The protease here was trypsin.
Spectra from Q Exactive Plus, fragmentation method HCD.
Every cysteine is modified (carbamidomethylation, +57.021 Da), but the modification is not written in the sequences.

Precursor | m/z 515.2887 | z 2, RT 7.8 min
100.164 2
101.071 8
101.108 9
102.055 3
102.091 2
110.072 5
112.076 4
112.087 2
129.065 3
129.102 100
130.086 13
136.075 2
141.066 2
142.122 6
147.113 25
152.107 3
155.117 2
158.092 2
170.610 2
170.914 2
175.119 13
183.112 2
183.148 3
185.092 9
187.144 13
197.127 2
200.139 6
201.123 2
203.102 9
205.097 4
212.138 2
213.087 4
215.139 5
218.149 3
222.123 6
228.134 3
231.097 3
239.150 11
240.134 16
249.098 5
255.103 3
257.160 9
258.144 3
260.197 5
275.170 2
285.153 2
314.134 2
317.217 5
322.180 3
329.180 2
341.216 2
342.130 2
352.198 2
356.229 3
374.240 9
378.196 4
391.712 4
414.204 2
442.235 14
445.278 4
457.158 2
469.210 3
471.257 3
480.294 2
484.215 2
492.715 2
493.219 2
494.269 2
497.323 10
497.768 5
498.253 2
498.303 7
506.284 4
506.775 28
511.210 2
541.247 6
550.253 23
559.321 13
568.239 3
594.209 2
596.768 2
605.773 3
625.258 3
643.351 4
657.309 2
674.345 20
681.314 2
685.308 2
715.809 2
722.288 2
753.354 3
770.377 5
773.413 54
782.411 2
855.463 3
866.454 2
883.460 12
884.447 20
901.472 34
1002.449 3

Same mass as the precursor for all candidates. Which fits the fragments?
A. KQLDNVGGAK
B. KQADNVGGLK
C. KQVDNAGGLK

C, that is, KQVDNAGGLK. The number of matched b and y ions is 8 for A, 10 for B and 15 for C.

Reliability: 0.99
Annotation: 101.071 is Q immonium | 101.108 is a1 | 129.065 is int. AG | 129.102 is y1-H2O | 130.086 is y1-NH3 | 147.113 is y1 | 200.139 is int. QV-CO | 228.134 is int. QV | 239.150 is b2-H2O | 240.134 is b2-NH3 | 257.160 is b2 | 260.197 is y2 | 317.217 is y3 | 356.229 is b3 | 374.240 is y4 | 442.235 is b9++ | 445.278 is y5 | 471.257 is b4 | 506.284 is p-H2O++ | 506.775 is p-NH3++ | 559.321 is y6 | 674.345 is y7 | 753.354 is b8-NH3 | 770.377 is b8 | 773.413 is y8 | 855.463 is a9 | 883.460 is b9 | 884.447 is y9-NH3 | 901.472 is y9